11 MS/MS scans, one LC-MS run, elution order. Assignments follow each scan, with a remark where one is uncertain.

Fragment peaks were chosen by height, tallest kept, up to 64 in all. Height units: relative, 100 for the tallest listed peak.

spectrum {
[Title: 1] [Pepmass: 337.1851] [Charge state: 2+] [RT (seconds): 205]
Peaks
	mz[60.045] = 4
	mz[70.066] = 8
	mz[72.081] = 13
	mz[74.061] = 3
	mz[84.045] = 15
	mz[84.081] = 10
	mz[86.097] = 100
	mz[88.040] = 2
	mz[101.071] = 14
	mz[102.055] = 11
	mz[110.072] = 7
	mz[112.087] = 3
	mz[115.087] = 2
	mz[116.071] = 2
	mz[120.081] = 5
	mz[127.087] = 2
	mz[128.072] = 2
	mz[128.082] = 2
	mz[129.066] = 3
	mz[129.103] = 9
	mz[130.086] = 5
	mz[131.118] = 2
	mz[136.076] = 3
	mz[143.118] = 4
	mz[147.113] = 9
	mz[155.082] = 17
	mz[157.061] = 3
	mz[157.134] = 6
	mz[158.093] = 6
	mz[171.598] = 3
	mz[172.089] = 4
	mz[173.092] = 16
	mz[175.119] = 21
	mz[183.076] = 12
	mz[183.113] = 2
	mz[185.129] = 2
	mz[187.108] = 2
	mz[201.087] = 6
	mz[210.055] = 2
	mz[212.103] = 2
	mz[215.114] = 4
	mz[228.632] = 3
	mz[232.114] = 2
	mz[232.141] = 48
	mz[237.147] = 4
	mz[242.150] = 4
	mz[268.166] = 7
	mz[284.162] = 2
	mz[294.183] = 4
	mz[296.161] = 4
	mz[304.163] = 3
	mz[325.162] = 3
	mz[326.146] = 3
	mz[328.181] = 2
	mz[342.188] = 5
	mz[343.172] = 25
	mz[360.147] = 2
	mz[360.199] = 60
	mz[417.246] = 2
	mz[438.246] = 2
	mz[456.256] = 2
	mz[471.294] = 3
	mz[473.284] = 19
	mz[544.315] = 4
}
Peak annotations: none made
Assignment: no confident match

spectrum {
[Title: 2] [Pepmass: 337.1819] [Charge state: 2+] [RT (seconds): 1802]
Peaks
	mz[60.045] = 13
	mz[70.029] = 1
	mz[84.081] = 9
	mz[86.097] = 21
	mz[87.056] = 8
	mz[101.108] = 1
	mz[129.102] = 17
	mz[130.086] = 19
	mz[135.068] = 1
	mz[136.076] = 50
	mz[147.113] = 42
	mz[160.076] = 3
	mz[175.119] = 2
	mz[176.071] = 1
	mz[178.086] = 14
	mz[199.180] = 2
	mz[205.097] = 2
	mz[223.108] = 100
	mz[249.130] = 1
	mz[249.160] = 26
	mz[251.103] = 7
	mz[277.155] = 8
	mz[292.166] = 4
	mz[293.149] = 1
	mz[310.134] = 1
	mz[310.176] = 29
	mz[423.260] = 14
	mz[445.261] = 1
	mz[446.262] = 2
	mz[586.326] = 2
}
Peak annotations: none made
Assignment: unknown

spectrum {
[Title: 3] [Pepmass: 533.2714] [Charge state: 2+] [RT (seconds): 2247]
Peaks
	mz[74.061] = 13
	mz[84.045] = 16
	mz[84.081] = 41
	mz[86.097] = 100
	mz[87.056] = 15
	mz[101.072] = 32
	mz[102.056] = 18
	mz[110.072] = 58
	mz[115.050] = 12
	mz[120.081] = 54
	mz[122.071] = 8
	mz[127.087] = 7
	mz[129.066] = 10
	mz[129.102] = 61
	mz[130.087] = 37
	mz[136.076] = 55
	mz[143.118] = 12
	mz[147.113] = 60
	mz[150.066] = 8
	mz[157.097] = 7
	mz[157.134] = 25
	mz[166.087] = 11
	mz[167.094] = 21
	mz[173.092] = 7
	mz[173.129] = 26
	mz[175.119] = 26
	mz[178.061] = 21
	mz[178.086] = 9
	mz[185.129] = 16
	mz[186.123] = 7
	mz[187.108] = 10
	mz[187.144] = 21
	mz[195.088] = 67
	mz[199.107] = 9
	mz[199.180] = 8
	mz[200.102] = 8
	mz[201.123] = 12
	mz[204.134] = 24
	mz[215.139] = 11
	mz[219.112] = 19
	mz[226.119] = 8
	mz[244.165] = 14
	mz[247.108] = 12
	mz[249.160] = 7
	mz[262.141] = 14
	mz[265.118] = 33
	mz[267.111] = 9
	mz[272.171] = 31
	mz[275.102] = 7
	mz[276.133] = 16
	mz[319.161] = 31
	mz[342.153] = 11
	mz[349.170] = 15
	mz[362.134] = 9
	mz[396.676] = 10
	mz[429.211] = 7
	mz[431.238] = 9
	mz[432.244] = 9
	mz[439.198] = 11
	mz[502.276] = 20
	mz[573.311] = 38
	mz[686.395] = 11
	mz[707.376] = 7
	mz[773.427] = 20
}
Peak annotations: immonium L/I (86.097), immonium Y (136.076), y5 (573.311), a2 (265.118), immonium Q (101.072), y1 (175.119), y7 (773.427), y4 (502.276), a1 (102.056), immonium E-H2O (84.045), y6 (686.395), y3 (431.238), b3-H2O (362.134), b2-H2O (275.102)
Assignment: EYSLAAQQR
Estimated confidence: 95%
Error: +3.0 ppm; Share of listed intensity explained: 29%; Bond coverage: 6 of 8; Source protein: Putative zinc finger matrin-type protein snu-23 (snu-23, P34670); Residues: 24-32; Protein's organism: Caenorhabditis elegans

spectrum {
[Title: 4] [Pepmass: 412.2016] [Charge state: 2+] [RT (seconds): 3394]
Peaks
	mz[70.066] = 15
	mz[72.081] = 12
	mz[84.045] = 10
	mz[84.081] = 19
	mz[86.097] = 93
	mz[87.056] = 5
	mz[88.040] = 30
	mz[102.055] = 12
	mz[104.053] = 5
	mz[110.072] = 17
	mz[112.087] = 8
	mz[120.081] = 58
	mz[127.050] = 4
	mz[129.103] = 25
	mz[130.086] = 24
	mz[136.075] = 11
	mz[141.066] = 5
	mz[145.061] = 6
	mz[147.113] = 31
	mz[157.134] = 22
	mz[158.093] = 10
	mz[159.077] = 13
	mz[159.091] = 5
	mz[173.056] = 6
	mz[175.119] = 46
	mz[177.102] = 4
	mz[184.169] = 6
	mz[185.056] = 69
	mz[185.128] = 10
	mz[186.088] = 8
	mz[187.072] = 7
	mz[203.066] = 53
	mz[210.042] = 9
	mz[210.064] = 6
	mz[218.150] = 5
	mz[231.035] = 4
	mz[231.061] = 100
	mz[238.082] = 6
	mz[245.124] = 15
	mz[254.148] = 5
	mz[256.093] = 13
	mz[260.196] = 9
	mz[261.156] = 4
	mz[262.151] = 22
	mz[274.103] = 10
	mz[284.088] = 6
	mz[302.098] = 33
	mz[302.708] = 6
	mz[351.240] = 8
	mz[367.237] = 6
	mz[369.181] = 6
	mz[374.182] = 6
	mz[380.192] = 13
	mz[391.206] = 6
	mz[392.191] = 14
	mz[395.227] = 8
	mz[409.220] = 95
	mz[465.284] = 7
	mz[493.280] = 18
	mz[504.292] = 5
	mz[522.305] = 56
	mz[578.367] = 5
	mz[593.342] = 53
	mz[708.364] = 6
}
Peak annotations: b2 (231.061), y3 (409.220), immonium L/I (86.097), immonium F (120.081), y4 (522.305), y5 (593.342), a2 (203.066), y1 (175.119), b3 (302.098), a1 (88.040), y2 (262.151), internal AL-CO (157.134), y2-NH3 (245.124), y3-NH3 (392.191), internal DA-CO (159.077), a3 (274.103), y1-NH3 (158.093), internal AL (185.128), immonium R-NH3 (112.087), internal DA (187.072), y3-H2O (391.206), b3-H2O (284.088), y6 (708.364), y4-H2O (504.292)
Assignment: DDALFSR
Estimated confidence: 98%
Error: +1.8 ppm; Share of listed intensity explained: 63%; Bond coverage: 6 of 6; Source protein: NOmpA Homolog (Drosophila nompA: no mechanoreceptor potential A) (noah-1, Q8T3B7); Residues: 490-496; Protein's organism: Caenorhabditis elegans

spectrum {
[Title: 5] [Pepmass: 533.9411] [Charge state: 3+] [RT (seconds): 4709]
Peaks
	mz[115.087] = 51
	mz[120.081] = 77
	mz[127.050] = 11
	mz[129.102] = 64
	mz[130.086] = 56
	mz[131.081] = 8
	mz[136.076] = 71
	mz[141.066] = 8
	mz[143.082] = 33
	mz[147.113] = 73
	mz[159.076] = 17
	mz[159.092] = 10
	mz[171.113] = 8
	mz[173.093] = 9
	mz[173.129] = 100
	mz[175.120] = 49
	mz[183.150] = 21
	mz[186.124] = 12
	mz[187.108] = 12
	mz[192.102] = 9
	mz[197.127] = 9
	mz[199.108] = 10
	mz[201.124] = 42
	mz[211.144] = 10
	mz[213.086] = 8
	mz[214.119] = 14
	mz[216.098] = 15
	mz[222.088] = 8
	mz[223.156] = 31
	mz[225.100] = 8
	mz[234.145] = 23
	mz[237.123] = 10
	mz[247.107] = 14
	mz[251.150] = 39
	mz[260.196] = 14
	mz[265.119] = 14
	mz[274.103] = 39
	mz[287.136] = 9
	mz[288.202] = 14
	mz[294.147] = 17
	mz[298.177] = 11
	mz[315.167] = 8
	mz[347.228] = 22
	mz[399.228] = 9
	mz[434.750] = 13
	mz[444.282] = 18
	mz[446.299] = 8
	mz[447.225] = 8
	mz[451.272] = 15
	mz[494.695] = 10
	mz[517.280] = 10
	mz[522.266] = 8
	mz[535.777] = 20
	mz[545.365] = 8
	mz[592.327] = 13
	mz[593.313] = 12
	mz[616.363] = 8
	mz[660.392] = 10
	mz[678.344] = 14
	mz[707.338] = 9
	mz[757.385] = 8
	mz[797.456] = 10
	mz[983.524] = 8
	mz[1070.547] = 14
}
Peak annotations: none made
Assignment: no reliable match

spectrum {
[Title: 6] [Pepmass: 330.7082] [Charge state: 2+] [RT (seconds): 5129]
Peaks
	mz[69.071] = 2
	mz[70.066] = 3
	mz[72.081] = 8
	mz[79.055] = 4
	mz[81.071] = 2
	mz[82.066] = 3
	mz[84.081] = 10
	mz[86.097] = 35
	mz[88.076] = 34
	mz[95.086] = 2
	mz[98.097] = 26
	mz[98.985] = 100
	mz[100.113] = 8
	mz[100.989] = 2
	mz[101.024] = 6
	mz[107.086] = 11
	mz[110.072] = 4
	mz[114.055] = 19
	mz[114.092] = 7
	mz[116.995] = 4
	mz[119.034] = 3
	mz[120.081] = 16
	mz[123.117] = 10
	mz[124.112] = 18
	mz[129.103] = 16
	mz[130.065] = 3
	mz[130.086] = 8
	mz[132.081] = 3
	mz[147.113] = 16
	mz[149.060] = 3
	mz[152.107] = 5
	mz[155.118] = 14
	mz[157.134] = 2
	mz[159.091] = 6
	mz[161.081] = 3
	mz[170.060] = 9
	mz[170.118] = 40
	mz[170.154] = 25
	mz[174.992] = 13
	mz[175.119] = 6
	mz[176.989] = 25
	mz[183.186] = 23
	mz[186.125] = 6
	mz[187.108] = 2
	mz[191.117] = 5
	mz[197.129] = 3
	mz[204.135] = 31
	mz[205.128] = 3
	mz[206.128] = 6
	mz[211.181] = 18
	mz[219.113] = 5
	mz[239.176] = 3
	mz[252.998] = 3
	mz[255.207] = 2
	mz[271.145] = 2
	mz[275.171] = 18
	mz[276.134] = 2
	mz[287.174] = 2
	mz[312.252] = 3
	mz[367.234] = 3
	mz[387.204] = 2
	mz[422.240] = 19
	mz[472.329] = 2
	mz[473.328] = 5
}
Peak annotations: none made
Assignment: unknown

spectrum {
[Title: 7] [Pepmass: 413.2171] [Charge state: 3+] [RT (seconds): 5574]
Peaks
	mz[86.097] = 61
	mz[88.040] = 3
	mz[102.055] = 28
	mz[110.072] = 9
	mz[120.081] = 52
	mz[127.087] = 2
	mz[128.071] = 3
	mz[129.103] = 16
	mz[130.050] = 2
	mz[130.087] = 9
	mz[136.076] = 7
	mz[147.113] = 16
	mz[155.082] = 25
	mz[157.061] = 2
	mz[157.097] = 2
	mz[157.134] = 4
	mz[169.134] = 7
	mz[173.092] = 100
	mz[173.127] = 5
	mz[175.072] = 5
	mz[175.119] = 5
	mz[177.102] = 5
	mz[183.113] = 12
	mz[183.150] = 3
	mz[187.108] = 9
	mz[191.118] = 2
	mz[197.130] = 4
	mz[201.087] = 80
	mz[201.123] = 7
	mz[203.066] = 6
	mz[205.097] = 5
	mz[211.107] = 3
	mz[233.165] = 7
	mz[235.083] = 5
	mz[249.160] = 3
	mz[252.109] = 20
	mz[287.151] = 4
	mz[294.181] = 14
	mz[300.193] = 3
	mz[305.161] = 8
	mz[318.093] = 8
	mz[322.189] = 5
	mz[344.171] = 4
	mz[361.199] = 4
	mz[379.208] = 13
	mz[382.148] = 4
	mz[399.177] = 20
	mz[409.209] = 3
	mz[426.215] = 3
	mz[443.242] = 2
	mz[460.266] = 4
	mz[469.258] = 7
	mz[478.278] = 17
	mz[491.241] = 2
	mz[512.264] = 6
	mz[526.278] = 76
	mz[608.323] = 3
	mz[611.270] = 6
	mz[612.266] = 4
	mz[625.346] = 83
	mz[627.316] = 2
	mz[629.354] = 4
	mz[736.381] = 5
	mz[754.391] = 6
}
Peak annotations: none made
Assignment: unknown

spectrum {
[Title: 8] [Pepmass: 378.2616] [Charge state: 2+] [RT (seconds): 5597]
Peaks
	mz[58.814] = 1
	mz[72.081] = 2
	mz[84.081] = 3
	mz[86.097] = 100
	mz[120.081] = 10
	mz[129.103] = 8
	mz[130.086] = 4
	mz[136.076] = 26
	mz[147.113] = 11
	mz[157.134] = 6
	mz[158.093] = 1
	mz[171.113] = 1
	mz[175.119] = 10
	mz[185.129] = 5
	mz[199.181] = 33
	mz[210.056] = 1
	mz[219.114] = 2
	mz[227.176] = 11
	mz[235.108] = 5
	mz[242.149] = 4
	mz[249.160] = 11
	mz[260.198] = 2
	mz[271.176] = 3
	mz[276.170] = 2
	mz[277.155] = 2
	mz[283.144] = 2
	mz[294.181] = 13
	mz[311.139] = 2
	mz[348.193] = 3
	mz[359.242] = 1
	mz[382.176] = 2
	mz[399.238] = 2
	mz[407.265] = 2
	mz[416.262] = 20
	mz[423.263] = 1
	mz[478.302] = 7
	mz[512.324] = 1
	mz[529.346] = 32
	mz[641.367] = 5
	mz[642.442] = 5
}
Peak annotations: immonium L/I (86.097), a2 (199.181), y5 (529.346), y4 (416.262), b2 (227.176), y1 (175.119), internal AL-CO (157.134), internal AL (185.129), internal IGA (242.149), y2-NH3 (271.176), y4-NH3 (399.238), y3 (359.242), y5-NH3 (512.324), y1-NH3 (158.093), internal IG (171.113)
Assignment: LLIGALR
Estimated confidence: 85%
Error: +2.8 ppm; Share of listed intensity explained: 64%; Bond coverage: 4 of 6

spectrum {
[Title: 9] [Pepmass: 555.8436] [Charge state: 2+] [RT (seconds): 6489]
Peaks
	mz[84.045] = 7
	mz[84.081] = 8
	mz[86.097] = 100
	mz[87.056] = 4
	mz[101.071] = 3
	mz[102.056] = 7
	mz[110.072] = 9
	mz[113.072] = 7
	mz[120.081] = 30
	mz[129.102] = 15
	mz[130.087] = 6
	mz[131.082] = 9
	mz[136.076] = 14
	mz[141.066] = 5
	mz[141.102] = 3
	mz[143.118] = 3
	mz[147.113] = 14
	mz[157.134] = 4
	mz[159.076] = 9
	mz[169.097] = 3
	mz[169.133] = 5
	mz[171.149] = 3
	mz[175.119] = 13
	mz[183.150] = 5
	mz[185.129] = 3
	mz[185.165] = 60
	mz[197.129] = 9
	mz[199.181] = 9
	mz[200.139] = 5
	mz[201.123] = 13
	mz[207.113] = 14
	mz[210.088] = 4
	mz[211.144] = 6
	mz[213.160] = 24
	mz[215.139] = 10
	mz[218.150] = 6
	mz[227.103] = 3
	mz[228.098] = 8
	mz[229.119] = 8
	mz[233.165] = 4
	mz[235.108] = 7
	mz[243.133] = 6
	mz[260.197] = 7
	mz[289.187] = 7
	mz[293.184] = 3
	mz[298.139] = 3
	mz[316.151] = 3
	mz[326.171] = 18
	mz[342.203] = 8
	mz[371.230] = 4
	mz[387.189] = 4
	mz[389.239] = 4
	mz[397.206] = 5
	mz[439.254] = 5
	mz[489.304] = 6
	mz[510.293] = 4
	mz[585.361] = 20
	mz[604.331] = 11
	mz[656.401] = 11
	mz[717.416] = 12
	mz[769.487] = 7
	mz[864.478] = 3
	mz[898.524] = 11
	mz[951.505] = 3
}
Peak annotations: immonium L/I (86.097), a2 (185.165), b2 (213.160), y5 (585.361), internal PVE (326.171), y1-H2O (129.102), y1 (147.113), internal VE-CO (201.123), y8 (898.524), y6 (656.401), internal EI-CO (215.139), internal PV (197.129), immonium K-NH3 (84.081), b3 (342.203), internal VE (229.119), immonium E-H2O (84.045), immonium E (102.056), y7 (769.487), y2 (260.197), y1-NH3 (130.087), internal EI (243.133), internal PVEI (439.254), internal PV-CO (169.133), internal APVE (397.206), internal IA-CO (157.134), y3-H2O (371.230), y3 (389.239), y5²⁺ (293.184), internal AP-CO (141.102), internal AP (169.097), internal IA (185.129)
Assignment: IVEIAPVEIK
Estimated confidence: 95%
Error: +2.7 ppm; Share of listed intensity explained: 63%; Bond coverage: 7 of 9; Source protein: PDZ domain-containing protein (CELE_T19B10.5, Q22559); Residues: 447-456; Protein's organism: Caenorhabditis elegans
Apparently also in the isolation window: GTSFLDSLAAK, 2+, precursor 555.30. Ions: b2 (159.076), y2 (218.150), y3 (289.187), y5 (489.304), y6 (604.331), y7 (717.416), y8 (864.478)

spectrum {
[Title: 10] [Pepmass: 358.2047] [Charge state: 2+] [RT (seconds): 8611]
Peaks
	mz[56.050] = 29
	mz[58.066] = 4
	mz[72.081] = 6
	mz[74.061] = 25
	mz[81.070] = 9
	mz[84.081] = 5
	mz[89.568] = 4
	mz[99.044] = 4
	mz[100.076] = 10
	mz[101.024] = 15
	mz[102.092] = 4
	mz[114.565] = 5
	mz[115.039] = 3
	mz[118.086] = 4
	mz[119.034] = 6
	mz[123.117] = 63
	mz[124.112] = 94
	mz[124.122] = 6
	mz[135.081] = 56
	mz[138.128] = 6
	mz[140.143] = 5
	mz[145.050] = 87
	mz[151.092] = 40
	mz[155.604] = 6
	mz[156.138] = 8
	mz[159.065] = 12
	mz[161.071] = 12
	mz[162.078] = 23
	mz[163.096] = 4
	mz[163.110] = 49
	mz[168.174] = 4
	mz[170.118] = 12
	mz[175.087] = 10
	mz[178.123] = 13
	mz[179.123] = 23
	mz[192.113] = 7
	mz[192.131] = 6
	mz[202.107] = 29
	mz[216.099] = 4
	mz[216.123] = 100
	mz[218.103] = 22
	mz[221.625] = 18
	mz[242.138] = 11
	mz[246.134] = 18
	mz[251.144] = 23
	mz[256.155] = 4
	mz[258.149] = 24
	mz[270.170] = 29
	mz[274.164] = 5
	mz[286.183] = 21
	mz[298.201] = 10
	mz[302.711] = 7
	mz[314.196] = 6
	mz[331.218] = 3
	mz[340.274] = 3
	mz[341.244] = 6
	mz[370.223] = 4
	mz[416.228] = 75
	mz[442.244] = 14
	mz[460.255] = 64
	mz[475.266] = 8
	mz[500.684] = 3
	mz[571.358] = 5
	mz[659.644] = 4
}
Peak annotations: none made
Assignment: no reliable match

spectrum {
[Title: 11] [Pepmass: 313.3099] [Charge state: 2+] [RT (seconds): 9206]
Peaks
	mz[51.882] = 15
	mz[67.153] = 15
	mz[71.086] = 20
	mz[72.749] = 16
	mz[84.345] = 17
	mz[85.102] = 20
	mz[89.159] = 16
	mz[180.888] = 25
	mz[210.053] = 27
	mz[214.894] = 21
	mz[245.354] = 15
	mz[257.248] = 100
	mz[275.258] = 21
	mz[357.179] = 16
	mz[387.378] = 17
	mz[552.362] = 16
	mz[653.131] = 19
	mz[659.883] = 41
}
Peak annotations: none made
Assignment: unknown

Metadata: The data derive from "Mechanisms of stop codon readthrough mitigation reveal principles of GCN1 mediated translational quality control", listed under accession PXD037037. The study covers Caenorhabditis elegans and Homo sapiens. Digestion enzyme: trypsin. Precursors were fragmented using HCD; instrument: Q Exactive HF.